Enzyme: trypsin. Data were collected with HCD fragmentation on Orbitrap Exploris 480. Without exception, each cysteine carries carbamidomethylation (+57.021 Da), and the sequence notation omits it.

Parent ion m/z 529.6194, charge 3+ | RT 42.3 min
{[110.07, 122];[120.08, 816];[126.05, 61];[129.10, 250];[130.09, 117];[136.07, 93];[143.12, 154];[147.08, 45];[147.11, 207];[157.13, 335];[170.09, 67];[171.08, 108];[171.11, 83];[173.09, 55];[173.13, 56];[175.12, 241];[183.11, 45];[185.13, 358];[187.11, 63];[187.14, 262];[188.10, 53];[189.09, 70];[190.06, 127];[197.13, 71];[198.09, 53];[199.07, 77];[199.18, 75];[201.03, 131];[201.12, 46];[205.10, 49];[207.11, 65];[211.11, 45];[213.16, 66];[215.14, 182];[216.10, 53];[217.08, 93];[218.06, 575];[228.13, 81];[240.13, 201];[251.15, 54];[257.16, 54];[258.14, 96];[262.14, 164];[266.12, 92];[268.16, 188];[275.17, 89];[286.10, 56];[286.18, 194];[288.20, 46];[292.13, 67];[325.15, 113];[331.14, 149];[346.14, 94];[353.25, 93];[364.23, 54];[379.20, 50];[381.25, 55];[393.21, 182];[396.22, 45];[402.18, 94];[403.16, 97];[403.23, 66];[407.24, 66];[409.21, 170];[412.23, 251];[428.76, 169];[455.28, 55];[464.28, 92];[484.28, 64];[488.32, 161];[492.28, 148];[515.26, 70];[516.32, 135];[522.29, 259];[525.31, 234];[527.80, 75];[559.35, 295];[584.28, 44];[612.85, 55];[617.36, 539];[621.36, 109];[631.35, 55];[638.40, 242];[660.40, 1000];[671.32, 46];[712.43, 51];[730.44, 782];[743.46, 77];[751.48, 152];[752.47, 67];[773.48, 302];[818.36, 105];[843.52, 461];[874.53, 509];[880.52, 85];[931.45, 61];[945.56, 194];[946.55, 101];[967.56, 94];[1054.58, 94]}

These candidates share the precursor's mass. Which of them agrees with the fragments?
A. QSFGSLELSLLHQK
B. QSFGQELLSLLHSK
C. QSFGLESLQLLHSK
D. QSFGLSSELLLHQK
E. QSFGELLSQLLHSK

D, namely QSFGLSSELLLHQK.

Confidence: secure, 99%
Ion assignments:
- y1, 147.11
- y2, 275.17
- y3, 412.23
- y4, 525.31
- y5, 638.40
- y6, 751.48
- y7, 880.52
- y8, 967.56
- y8++, 484.28
- y9, 1054.58
- y9++, 527.80
- y11++, 612.85
- b2, 216.10
- y1-H2O, 129.10
- y1-NH3, 130.09
- y2-H2O, 257.16
- y2-NH3, 258.14
- b2-H2O, 198.09
- b2-NH3, 199.07
- b3-NH3, 346.14
- b4-H2O, 402.18
- b4-NH3, 403.16
- b5-H2O, 515.26
- b8-H2O, 818.36
- b9-H2O, 931.45
- a2, 188.10
- internal SFG, 292.13
- internal LLH, 364.23
- internal LHQ, 379.20
- immonium H, 110.07
- immonium F, 120.08
Another precursor seems to contribute: LATLTASILR [z=2] - y1 175.12, b2 185.13, b3 286.18, y2 288.20, y4 488.32, y5 559.35, y6 660.40, y7 773.48, y8 874.53, y9 945.56